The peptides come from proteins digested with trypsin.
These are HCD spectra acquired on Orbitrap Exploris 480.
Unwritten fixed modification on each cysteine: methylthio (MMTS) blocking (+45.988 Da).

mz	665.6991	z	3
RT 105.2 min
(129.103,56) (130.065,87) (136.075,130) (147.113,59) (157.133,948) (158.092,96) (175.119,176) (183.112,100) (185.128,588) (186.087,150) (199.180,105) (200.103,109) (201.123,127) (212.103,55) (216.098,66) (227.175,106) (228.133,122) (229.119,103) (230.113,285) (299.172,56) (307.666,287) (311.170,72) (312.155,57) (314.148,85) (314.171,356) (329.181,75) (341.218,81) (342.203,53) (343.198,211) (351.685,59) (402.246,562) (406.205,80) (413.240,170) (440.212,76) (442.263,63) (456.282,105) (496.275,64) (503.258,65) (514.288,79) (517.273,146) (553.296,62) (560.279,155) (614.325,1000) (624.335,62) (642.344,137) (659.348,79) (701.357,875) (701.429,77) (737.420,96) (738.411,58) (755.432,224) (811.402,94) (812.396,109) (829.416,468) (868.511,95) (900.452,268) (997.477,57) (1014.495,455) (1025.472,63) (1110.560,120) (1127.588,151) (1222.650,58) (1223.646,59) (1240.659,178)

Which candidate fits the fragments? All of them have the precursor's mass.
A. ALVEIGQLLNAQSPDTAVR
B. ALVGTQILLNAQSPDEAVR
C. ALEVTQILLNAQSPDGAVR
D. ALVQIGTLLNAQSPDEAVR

C
b and y ions that find a matching peak: 3 for A, 4 for B, 18 for C and 2 for D.

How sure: 0.99
Peak identities: y1 +R (175.119), y4 +GAV (402.246), y5 +D (517.273), y6 +P (614.325), y6 2+ (307.666), y7 +S (701.357), y8 +Q (829.416), y9 +A (900.452), y10 +N (1014.495), y11 +L (1127.588), y12 +L (1240.659), b2 +AL (185.128), b3 +E (314.171), b4 +V (413.240), b5 +T (514.288), b6 +Q (642.344), b7 +I (755.432), b8 +L (868.511), y1-NH3 (158.092), y8-H2O (811.402), y8-NH3 (812.396), y8-H2O 2+ (406.205), y10-NH3 (997.477), y11-NH3 (1110.560), y12-H2O (1222.650), y12-NH3 (1223.646), b5-H2O (496.275), b6-H2O (624.335), b7-H2O (737.420), a2 (157.133), int. VT-H2O (183.112), int. NA (186.087), int. IL-CO (199.180), int. AQ (200.103), int. VT (201.123), int. TQ-H2O (212.103), int. QS (216.098), int. IL (227.175), int. LN (228.133), int. EV (229.119), int. TQ (230.113), int. LNA (299.172), int. VTQ-H2O (311.170), int. NAQ (314.148), int. VTQ (329.181), int. LLN (341.218), int. LEV (342.203), int. TQI (343.198), int. PDGAV (440.212), int. VTQI (442.263), int. TQIL (456.282)